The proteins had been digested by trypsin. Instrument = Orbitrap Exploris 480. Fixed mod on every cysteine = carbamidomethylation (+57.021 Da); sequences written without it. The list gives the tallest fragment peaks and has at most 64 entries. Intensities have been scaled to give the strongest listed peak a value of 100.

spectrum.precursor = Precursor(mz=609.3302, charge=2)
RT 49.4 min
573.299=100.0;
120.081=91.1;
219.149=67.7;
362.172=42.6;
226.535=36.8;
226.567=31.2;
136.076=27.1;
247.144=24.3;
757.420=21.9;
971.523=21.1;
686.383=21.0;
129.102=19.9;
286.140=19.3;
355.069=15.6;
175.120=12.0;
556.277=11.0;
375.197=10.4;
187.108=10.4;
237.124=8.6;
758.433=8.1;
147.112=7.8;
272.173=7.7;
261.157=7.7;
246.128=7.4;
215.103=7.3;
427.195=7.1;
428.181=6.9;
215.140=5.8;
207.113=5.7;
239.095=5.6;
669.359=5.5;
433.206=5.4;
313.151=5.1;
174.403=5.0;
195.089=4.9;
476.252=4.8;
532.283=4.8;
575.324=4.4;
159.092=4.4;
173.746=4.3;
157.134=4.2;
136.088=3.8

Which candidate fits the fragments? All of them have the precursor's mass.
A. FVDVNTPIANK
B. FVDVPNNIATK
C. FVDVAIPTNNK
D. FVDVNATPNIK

The answer is C. Count the b and y ions that match: 6 for A, 5 for B, 11 for C and 5 for D.

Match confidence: confident, 99%
Assigned peaks:
immonium F 120.081
y(1)-H2O 129.102
y(1) 147.112
internal-VD-CO 187.108
internal-VD 215.103
a(2) 219.149
b(2) 247.144
y(2) 261.157
internal-DVA 286.140
internal-PTN 313.151
b(3) 362.172
y(3) 375.197
internal-PTNN 427.195
y(4) 476.252
b(5) 532.283
y(5)-NH3 556.277
y(5) 573.299
y(6)-NH3 669.359
y(6) 686.383
y(7) 757.420
y(9) 971.523